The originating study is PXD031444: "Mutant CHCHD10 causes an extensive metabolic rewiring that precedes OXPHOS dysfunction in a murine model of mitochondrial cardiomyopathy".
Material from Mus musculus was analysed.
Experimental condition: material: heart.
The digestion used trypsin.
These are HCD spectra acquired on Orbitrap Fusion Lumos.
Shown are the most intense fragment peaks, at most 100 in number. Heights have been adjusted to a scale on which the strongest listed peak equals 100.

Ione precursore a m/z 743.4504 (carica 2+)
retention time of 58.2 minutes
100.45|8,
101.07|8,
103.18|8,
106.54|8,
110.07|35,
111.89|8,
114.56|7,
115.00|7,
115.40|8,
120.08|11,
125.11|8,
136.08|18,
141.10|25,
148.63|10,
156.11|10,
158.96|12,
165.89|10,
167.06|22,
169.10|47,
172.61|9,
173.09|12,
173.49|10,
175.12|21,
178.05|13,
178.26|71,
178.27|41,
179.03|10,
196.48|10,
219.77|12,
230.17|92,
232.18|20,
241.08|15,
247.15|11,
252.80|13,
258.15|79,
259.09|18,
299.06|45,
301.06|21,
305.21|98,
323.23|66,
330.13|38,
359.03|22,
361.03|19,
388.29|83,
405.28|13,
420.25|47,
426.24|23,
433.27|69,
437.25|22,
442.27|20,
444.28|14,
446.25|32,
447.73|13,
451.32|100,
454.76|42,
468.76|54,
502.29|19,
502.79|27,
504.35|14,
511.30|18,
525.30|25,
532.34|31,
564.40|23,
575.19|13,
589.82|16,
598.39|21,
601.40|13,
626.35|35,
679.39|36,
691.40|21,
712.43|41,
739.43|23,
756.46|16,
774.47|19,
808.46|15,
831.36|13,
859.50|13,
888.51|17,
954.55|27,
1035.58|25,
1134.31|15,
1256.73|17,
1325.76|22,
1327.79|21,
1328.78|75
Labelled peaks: 451.32: y1 +K[TMTpro], 598.39: y2 +F, 712.43: y3 +N, 954.55: y5 +LE, 433.27: b1 +[TMTpro]-Q, 532.34: b2 +V, 774.47: b4 +LE, 888.51: b5 +N, 1035.58: b6 +F, 756.46: b4-H2O, 405.28: a1, 504.35: a2, 101.07: immonium Q, 120.08: immonium F, 305.21: tag ion
Candidates, best first:
  [TMTpro]-QVLENFK[TMTpro]	0.95
Mods: a TMTpro tag on the N-terminus and a TMTpro tag on K7 | Monoisotopic mass: 1484.8848 Da | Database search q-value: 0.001